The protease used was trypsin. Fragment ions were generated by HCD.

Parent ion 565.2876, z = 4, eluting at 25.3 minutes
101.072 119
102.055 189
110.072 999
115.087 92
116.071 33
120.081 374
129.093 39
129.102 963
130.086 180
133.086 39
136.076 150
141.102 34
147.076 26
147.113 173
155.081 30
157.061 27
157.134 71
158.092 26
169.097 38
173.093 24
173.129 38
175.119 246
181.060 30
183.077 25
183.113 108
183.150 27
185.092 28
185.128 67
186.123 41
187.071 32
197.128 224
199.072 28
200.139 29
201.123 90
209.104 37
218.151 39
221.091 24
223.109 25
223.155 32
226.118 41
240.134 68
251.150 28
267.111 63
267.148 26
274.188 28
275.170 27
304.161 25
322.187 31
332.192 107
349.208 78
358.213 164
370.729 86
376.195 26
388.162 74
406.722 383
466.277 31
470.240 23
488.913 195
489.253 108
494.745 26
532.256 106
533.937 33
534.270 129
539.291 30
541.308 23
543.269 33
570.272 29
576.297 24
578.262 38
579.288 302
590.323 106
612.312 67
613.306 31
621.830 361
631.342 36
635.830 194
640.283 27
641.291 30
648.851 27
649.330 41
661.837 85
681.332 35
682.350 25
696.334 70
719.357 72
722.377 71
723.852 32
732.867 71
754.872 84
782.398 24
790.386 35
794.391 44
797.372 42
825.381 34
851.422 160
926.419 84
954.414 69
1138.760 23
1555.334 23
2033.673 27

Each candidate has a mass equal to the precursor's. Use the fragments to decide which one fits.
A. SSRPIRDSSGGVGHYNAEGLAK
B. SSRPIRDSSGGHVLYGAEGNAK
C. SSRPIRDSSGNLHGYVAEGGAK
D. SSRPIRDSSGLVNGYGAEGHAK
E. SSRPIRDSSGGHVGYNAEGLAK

SSRPIRDSSGNLHGYVAEGGAK, option C. A count of matched b and y ions gives 6 for A, 7 for B, 18 for C, 7 for D and 6 for E.

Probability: 0.99
What each peak is: 147.113 [y1]; 218.151 [y2]; 275.170 [y3]; 332.192 [y4]; 631.342 [y7]; 794.391 [y8]; 851.422 [y9]; 494.745 [y10++]; 723.852 [y15++]; 541.308 [b5]; 349.208 [b6++]; 406.722 [b7++]; 579.288 [b11++]; 635.830 [b12++]; 732.867 [b14++]; 488.913 [b14+++]; 543.269 [b15+++]; 576.297 [b16+++]; 129.102 [y1-H2O]; 130.086 [y1-NH3]; 200.139 [y2-H2O]; 201.123 [y2-NH3]; 157.061 [b2-H2O]; 570.272 [b11-H2O++]; 147.076 [a2]; 102.055 [immonium E]; 110.072 [immonium H]; 136.076 [immonium Y]